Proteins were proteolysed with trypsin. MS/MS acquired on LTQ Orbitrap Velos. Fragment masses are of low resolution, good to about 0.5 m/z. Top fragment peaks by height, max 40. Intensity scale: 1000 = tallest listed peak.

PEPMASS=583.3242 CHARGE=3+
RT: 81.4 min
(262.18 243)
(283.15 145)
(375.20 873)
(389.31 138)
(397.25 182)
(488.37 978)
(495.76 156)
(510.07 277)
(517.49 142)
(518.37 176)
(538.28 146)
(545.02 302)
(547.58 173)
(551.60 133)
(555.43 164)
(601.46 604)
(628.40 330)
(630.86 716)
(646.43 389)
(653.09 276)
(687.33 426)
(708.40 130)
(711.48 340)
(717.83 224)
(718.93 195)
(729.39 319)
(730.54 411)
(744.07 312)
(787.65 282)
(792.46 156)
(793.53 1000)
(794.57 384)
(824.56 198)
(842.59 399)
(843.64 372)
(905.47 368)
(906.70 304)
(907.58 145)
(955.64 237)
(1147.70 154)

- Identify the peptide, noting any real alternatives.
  {"GFGSDKEAILELIISR": "almost certain"}

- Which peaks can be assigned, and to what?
  262.18 y2 or b3, 375.20 y3, 488.37 y4, 510.07 b10^2+, 601.46 y5, 630.86 b12^2+, 687.33 b13^2+, 730.54 y6, 744.07 b14^2+ or y13^2+, 787.65 b15^2+, 792.46 b8, 905.47 b9, 1147.70 b11

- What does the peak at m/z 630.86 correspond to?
  m/z 630.86 is b12^2+: the first 12 residues (GFGSDKEAILEL), charge 2+.